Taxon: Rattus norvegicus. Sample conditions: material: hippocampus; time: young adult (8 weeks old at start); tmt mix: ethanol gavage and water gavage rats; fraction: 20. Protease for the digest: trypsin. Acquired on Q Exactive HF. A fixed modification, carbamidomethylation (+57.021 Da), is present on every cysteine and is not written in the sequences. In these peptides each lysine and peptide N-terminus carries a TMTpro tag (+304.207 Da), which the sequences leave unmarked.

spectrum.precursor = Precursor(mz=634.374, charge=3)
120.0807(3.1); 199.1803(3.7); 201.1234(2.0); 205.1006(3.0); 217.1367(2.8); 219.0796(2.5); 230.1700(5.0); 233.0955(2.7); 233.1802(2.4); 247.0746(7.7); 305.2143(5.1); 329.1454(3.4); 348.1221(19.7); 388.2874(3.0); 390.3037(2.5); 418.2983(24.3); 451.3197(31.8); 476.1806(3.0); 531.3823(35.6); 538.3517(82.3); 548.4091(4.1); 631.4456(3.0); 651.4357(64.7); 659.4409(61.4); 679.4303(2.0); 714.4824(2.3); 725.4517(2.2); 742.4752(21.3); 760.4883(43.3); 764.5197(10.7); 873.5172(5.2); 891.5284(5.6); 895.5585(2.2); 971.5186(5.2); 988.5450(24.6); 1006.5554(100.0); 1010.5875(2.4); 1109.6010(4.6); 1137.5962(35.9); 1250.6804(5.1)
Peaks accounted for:
451.3197	y1 +K
538.3517	y2 +S
651.4357	y3 +I
764.5197	y4 +I
895.5585	y5 +M
1010.5875	y6 +D
418.2983	b1 +L
531.3823	b2 +L
659.4409	b3 +Q
760.4883	b4 +T
891.5284	b5 +M
1006.5554	b6 +D
1137.5962	b7 +M
1250.6804	b8 +I
742.4752	b4-H2O
873.5172	b5-H2O
988.5450	b6-H2O
390.3037	a1
631.4456	a3
1109.6010	a7
201.1234	internal IS
205.1006	internal TM-CO
219.0796	internal MD-CO
233.0955	internal TM
247.0746	internal MD
348.1221	internal TMD
476.1806	internal QTMD
305.2143	cleaved tag
Ranked matches:
1. LLQTMDMIISK [almost certain]
Modified residues: only the fixed ones
Formula: C72[13C]14H151N15[15N]4O23S2
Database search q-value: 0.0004
Precursor neutral mass: 1900.100 Da